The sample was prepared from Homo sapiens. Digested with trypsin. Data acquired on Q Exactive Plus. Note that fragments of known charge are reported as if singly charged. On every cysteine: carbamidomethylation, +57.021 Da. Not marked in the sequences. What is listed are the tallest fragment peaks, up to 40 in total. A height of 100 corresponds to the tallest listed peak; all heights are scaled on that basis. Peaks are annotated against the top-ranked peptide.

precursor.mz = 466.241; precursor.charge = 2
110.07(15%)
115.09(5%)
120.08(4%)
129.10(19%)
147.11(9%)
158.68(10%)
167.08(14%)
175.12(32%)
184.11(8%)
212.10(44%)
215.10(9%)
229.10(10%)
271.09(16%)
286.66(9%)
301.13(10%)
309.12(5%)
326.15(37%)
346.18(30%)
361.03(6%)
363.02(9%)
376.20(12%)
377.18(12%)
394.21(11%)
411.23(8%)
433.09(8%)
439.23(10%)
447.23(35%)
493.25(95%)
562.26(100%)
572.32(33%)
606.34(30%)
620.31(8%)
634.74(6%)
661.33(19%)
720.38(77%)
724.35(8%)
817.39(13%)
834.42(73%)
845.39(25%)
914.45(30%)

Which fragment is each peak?
| m/z | ion |
|---|---|
| 120.08 | immonium F |
| 175.12 | y1 |
| 184.11 | a2 |
| 212.10 | b2 |
| 309.12 | b3-NH3 |
| 326.15 | b3 |
| 346.18 | y3 |
| 411.23 | a4 |
| 439.23 | b4 |
| 493.25 | y4 |
| 606.34 | y5 |
| 720.38 | y6 |
| 817.39 | y7-NH3 |
| 834.42 | y7 |

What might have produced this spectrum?
1. PNNIFGNR, high